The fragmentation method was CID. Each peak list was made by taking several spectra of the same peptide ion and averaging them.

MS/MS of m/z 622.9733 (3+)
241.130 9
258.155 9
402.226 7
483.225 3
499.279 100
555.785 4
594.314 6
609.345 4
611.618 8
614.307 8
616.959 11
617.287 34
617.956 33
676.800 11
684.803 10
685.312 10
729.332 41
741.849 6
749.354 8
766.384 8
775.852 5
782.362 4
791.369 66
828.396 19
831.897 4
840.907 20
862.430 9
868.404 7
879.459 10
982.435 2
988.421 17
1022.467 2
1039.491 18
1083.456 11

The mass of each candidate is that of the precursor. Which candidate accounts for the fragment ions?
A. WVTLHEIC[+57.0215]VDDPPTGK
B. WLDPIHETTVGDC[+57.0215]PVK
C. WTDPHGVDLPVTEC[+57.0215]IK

Option A, WVTLHEIC[+57.0215]VDDPPTGK. Tally of matched b and y ions: 12 for A, 1 for B and 1 for C.

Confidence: 99%
Identified fragments: 499.279 [y5]; 791.369 [y14(2+)]; 729.332 [y7]; 617.287 [precursor-NH3(3+)]; 840.907 [y15(2+)]; 828.396 [y8]; 1039.491 [b8]; 988.421 [y9]; 616.959 [precursor-H2O(3+)]; 879.459 [b7]; 685.312 [b11(2+) isotope]; 684.803 [b11(2+)]; 258.155 [a2]; 766.384 [b6]; 614.307 [y6]; 402.226 [y4]; 782.362 [y14-H2O(2+)]; 831.897 [y15-H2O(2+)]